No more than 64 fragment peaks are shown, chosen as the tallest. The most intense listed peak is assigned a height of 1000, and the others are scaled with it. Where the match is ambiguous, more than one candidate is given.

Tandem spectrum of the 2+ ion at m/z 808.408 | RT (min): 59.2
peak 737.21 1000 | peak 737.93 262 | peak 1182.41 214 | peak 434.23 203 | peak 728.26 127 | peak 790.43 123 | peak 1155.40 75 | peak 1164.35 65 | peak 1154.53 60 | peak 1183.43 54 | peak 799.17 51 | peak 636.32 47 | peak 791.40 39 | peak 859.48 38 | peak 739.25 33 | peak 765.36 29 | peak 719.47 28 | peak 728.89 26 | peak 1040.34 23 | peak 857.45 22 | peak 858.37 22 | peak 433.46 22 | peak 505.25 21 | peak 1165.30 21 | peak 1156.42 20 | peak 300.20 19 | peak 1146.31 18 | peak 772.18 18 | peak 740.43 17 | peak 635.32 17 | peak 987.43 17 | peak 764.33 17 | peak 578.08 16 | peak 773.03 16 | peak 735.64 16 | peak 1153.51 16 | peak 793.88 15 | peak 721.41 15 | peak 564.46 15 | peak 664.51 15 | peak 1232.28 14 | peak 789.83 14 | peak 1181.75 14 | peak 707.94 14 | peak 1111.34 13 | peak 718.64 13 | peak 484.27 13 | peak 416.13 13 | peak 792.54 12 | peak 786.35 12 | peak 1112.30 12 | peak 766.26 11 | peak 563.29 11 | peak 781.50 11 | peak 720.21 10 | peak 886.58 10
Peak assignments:
| m/z | ion |
|---|---|
| 434.23 | y4 |
| 505.25 | y5 |
| 739.25 | y7 |
| 737.21 | y15²⁺ |
| 1182.41 | b13 |
| 728.26 | y15-H2O²⁺ |
| 859.48 | b10-H2O |
| 1164.35 | b13-H2O |
| 1154.53 | a13 |
| 740.43 | y7 iso1 |
| 1165.30 | b13-H2O iso1 |
| 1183.43 | b13 iso1 |
Best candidate: AAPGSGTSTFSFAPPSK[Label:13C(6)] (prob. 0.99)
PTMs: a heavy SILAC label on K17
Elemental formula: C66[13C]6H108N18O24
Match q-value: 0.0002
Protein: Nuclear pore complex protein Nup214 (Nup214, Q80U93)
Residues: 509-525
Organism: Mus musculus
Observed mass: 1614.801 Da
Residues whose order the peaks leave open: P3-F10, S11-F12, P14-K17

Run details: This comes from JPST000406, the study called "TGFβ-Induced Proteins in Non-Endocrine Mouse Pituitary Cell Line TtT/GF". The sample comes from Mus musculus. Sample details: strain: TtT/GF; material: cultured cells; silac mix: vehicle (light) and TGFβ (heavy); fraction: fraction 23. Cleaved with trypsin. The mass spectrometer used for acquisition was LTQ Orbitrap. Fragments were measured at unit resolution, so match them within 0.5 m/z.